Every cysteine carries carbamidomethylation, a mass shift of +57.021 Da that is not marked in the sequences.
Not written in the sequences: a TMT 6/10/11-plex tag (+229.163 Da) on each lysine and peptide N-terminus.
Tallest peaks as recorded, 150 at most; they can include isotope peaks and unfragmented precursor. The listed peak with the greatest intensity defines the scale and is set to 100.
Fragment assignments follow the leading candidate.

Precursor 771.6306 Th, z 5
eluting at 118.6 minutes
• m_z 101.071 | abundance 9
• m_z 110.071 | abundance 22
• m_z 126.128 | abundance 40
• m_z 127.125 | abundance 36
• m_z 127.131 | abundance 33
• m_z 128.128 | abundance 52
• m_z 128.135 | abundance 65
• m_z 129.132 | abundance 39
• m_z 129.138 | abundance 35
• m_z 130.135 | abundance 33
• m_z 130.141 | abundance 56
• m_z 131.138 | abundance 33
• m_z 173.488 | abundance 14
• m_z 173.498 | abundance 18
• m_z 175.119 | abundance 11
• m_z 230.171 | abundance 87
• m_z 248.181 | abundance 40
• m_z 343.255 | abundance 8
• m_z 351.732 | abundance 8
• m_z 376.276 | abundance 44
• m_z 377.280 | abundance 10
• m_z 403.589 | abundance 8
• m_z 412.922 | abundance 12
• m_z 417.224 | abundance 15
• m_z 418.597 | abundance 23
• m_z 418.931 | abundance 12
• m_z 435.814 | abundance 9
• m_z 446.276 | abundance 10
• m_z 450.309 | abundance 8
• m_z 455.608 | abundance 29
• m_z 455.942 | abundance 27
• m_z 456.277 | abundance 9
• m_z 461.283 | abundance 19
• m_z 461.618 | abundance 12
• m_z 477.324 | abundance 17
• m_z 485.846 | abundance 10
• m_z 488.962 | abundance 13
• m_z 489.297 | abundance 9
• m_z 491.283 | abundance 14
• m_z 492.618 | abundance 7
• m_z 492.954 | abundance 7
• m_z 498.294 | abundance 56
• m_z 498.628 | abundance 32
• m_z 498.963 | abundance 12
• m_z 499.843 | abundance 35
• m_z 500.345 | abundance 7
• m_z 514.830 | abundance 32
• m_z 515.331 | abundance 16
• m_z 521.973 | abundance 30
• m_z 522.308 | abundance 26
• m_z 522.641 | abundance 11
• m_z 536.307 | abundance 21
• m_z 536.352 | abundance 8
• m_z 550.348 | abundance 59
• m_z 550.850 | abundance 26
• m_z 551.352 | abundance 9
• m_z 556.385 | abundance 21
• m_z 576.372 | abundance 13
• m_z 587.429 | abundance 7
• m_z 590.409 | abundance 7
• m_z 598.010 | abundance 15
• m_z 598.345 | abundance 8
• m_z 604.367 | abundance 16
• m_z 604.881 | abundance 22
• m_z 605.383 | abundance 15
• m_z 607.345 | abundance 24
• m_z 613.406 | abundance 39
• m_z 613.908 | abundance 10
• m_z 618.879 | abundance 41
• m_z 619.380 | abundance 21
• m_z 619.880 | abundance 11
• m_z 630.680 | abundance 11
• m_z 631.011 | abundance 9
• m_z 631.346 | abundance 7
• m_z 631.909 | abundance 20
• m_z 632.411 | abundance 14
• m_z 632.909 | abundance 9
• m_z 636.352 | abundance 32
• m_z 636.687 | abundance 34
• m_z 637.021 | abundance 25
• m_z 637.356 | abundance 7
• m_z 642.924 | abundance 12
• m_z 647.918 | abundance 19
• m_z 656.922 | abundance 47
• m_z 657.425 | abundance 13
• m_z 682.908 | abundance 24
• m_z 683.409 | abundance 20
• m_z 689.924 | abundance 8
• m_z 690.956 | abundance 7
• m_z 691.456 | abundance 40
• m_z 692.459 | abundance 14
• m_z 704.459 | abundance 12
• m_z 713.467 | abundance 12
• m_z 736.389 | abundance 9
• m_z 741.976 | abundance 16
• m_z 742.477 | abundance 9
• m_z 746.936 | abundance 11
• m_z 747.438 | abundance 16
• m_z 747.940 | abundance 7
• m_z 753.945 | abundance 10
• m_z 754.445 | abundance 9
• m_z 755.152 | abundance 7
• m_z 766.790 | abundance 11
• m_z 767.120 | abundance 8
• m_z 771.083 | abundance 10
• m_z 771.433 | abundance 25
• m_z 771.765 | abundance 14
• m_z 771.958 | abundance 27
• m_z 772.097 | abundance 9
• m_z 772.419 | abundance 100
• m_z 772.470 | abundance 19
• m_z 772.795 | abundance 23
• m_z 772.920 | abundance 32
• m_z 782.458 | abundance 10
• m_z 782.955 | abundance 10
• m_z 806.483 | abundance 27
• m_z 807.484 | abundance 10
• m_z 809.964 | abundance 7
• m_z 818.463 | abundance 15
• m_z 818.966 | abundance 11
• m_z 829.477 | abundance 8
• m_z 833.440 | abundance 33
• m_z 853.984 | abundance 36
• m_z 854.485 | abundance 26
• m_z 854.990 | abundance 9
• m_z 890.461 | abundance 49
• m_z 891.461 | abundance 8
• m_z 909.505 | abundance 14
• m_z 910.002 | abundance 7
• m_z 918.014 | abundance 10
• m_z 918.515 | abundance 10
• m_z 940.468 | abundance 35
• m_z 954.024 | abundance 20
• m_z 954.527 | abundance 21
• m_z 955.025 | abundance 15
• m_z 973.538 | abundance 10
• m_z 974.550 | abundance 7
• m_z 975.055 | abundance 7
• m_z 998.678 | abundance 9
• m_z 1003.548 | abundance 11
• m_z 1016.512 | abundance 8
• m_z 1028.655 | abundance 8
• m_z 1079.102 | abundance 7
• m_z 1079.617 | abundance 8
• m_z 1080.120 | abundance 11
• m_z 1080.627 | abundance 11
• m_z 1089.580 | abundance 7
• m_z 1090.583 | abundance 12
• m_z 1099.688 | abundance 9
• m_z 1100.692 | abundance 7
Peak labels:
  376.276 y(1) +K
  477.324 y(2) +T
  590.409 y(3) +L
  691.456 y(4) +T
  806.483 y(5) +N[Deamidated]
  631.909 y(7)^2 +KV
  753.945 y(9)^2 +ED
  818.463 y(10)^2 +E
  853.984 y(11)^2 +A
  918.014 y(12)^2 +Q
  1089.580 y(15)^2 +DDL
  587.429 b(1) +K
  450.309 b(4)^2 +ALQ
  1028.655 b(5) +E
  514.830 b(5)^2
  1099.688 b(6) +A
  550.348 b(6)^2
  618.879 b(7)^2 +H
  412.922 b(7)^3
  682.908 b(8)^2 +Q
  455.608 b(8)^3
  746.936 b(9)^2 +Q
  498.294 b(9)^3
  782.458 b(10)^2 +A
  521.973 b(10)^3
  598.010 b(12)^3 +LD
  954.024 b(13)^2 +D
  636.352 b(13)^3
  909.505 y(12)-17^2
  101.071 immonium Q
  110.071 immonium H
  230.171 whole tag
  126.128 reporter ion
  127.125 reporter ion
  127.131 reporter ion
  128.128 reporter ion
  128.135 reporter ion
  129.132 reporter ion
  129.138 reporter ion
  130.135 reporter ion
  130.141 reporter ion
  131.138 reporter ion
  377.280 y(1) isotope
  455.942 b(8)^3 isotope
  456.277 b(8)^3 2nd isotope
  498.628 b(9)^3 isotope
  498.963 b(9)^3 2nd isotope
  515.331 b(5)^2 isotope
  522.308 b(10)^3 isotope
  522.641 b(10)^3 2nd isotope
  550.850 b(6)^2 isotope
  551.352 b(6)^2 2nd isotope
  598.345 b(12)^3 isotope
  619.380 b(7)^2 isotope
  619.880 b(7)^2 2nd isotope
  632.411 y(7)^2 isotope
  632.909 y(7)^2 2nd isotope
  636.687 b(13)^3 isotope
  637.021 b(13)^3 2nd isotope
  637.356 b(13)^3 3rd isotope
  683.409 b(8)^2 isotope
  692.459 y(4) isotope
  747.438 b(9)^2 isotope
  747.940 b(9)^2 2nd isotope
  754.445 y(9)^2 isotope
  782.955 b(10)^2 isotope
  807.484 y(5) isotope
  818.966 y(10)^2 isotope
  854.485 y(11)^2 isotope
  854.990 y(11)^2 2nd isotope
  910.002 y(12)-17^2 isotope
  918.515 y(12)^2 isotope
  954.527 b(13)^2 isotope
  955.025 b(13)^2 2nd isotope
  1100.692 b(6) isotope
First choice: KALQEAHQQALDDLQAEEDKVN[Deamidated]TLTK, confident
Formula: C156[13C]16H285N39[15N]4O55
Calculated mass: 3853.1244 Da
Mass error: -2.0 ppm
Explained intensity: 58%
Backbone bonds with an ion: 21 of 25
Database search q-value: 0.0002
Measured neutral mass: 3853.117 Da

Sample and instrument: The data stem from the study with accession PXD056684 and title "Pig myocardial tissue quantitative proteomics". Origin (species): Sus scrofa domesticus. Conditions of this sample: strain: Large White; material: myocardial tissue. Digestion: trypsin. The mass spectrometer used was Orbitrap Fusion, with HCD as the fragmentation method.